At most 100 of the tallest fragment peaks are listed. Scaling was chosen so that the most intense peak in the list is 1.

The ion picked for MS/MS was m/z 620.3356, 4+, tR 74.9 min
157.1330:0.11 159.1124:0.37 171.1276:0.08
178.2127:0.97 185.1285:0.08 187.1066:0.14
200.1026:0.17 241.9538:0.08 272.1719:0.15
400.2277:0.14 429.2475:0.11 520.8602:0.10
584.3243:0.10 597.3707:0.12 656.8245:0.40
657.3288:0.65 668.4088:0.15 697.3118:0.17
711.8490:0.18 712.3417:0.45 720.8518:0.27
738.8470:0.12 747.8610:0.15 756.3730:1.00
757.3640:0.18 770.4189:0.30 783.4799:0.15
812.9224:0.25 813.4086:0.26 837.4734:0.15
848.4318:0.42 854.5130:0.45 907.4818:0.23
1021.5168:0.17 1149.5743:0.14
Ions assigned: internal AL-CO 157.1330, a2 159.1124, internal AL 185.1285, b2 187.1066, internal QA 200.1026, y2 272.1719, y3 400.2277, b3 429.2475, internal K[+114.0429]LLQ 597.3707, y10 2+ 656.8245, y5 657.3288, y11-H2O 2+ 711.8490, y11-NH3 2+ 712.3417, y11 2+ 720.8518, y12-NH3 2+ 747.8610, y12 2+ 756.3730, y6 770.4189, b6 783.4799, y13 2+ 812.9224, b7-NH3 837.4734, y14 2+ 848.4318, b7 854.5130, y7 907.4818, y8 1021.5168, y9 1149.5743
Match: SVK[+114.0429]LLQALAQYQNHLQEQPR
Probability: 99%
Modifications: a diglycine remnant of ubiquitin on K3 | Monoisotopic mass: 2477.3139 Da | Precursor error: -0.2 ppm | Matched intensity: 75% | Bonds covered: 14 of 19 | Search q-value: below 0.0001 | Source protein: Myb-binding protein 1A (MYBBP1A, Q9BQG0) | Protein positions: 159-178 | Protein's organism: Homo sapiens

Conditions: Sample from Homo sapiens. Experimental condition: strain: HEK293T; material: cells; genotype: mysterin ATPase mutant (K2426A/K2775A) overexpression; extract: K-ε-GG ubiquitin remnant peptide enrichment. The digest was prepared with trypsin. How were the spectra acquired? On Orbitrap Fusion Lumos, using HCD.